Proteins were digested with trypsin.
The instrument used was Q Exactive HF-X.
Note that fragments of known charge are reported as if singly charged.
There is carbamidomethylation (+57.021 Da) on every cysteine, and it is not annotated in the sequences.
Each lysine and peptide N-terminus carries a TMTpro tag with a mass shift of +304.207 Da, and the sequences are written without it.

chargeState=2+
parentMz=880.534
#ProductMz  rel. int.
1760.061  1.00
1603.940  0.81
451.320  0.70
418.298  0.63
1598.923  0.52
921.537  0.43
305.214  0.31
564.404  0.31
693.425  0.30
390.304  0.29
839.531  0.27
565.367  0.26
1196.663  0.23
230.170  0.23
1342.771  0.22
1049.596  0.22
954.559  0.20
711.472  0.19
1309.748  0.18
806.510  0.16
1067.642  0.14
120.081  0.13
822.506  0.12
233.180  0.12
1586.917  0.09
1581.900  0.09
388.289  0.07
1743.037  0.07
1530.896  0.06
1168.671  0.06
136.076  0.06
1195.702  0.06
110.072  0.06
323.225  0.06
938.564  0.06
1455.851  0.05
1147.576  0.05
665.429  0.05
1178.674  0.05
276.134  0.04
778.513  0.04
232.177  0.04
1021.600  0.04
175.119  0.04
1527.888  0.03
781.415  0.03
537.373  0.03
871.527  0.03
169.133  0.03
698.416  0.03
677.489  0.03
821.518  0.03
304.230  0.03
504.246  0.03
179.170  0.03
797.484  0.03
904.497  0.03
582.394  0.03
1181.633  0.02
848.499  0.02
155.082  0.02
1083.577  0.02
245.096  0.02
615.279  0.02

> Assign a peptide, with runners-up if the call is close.
IFQLDQFLK
Probability correct: 0.99

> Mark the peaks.
120.081 = immonium F, 276.134 = internal FQ, 305.214 = intact tag, 390.304 = a1, 418.298 = b1, 451.320 = y1, 504.246 = internal FQLD, 537.373 = a2, 564.404 = y2, 565.367 = b2, 665.429 = a3, 693.425 = b3, 711.472 = y3, 778.513 = a4, 806.510 = b4, 821.518 = y4-H2O, 822.506 = y4-NH3, 839.531 = y4, 871.527 = prec-H2O(2+), 921.537 = b5, 954.559 = y5, 1021.600 = a6, 1049.596 = b6, 1067.642 = y6, 1168.671 = a7, 1195.702 = y7, 1196.663 = b7, 1309.748 = b8, 1342.771 = y8, 1760.061 = prec

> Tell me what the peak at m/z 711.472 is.
What appears at m/z 711.472 is y3, namely the last 3 residues (FLK), charge 1+.

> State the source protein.
Proteasome activator complex subunit 2 (PSME2, A0A9F5MVC3), residues 24 to 32.

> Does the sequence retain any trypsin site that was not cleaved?
No missed cleavages.